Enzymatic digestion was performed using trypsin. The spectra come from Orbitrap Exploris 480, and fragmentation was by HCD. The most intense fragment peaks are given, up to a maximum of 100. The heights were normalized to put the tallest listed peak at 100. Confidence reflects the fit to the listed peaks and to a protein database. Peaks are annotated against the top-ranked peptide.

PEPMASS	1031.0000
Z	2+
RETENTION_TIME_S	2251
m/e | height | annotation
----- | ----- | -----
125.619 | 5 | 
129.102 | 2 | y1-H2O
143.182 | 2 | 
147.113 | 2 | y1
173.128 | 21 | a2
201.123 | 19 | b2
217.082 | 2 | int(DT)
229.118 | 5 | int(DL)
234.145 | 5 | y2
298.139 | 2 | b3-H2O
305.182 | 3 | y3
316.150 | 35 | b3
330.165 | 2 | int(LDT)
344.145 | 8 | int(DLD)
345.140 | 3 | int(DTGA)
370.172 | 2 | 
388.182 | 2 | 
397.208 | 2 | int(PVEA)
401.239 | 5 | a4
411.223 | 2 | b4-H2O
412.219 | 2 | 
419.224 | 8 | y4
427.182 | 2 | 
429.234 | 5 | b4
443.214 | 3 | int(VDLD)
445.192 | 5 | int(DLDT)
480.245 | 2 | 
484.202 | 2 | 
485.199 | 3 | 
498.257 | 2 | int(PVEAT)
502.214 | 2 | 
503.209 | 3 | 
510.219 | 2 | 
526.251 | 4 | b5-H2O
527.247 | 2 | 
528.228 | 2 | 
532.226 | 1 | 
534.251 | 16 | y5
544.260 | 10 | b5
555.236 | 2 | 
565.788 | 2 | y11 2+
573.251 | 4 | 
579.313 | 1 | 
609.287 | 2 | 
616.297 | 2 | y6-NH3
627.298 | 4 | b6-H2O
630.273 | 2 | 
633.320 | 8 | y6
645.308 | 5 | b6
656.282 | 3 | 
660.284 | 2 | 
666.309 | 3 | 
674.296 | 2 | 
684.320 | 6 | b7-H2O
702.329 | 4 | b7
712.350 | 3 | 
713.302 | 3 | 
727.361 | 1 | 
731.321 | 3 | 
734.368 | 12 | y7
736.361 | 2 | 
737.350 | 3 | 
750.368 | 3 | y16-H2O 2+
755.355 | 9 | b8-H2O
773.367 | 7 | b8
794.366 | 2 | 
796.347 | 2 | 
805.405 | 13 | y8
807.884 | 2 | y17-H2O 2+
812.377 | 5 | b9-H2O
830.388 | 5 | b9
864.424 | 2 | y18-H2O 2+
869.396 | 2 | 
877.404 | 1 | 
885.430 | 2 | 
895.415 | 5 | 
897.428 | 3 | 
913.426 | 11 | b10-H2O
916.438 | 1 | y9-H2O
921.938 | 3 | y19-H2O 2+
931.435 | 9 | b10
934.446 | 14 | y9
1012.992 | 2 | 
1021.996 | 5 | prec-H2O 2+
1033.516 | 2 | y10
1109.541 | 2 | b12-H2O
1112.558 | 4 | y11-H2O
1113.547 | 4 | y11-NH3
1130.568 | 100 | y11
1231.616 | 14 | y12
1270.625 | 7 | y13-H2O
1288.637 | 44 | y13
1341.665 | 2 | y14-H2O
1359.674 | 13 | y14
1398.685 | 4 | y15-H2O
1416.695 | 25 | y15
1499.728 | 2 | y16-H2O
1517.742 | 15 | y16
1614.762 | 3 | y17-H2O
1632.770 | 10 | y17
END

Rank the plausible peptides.
  TVDLDTGAGTPVEATVDNASK (0.99)

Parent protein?
Phosphate-binding protein (pstS, A0ABY3H6U9, Streptomyces albidoflavus), residues 264 to 284.

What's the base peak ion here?
m/z 1130.568 represents y11, namely the last 11 residues (PVEATVDNASK), charge 1+.